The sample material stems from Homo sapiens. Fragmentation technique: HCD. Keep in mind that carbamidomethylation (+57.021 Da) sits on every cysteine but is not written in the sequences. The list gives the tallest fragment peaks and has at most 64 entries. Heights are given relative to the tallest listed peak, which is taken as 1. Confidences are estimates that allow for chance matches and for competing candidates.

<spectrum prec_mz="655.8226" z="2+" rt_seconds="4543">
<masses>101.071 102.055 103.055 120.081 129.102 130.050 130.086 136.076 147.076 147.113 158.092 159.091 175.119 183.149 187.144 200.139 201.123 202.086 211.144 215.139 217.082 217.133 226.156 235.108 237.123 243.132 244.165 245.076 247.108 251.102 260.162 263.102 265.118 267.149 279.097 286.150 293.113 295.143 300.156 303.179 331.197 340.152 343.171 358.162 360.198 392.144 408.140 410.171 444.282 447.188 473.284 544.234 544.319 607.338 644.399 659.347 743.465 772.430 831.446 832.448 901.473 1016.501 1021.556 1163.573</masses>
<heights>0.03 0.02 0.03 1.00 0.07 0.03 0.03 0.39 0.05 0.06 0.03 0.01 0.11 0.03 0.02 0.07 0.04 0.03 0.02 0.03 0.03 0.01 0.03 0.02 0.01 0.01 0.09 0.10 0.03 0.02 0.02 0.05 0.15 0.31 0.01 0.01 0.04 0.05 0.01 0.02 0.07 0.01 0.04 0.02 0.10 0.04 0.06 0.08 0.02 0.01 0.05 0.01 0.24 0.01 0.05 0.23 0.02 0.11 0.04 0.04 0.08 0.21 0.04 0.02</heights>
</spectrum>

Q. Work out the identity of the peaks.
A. imm. E = 102.055; imm. F = 120.081; y1-17 = 158.092; y1 = 175.119; internal EI-28 = 215.139; internal DE-28 = 217.082; internal FD-28 = 235.108; internal EI = 243.132; internal DE = 245.076; internal FD = 263.102; a2 = 267.149; y3-17 = 286.150; b2 = 295.143; internal IDA = 300.156; y3 = 303.179; internal DEI-18 = 340.152; y4-17 = 343.171; internal DEI = 358.162; y4 = 360.198; internal FDE = 392.144; b3 = 410.171; y5 = 473.284; y6 = 544.319; y7 = 659.347; y8 = 772.430; y9 = 901.473; y10 = 1016.501; y11 = 1163.573

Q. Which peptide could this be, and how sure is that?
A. FFDEIDAIGGAR
P(correct): 0.99
Competing matches: -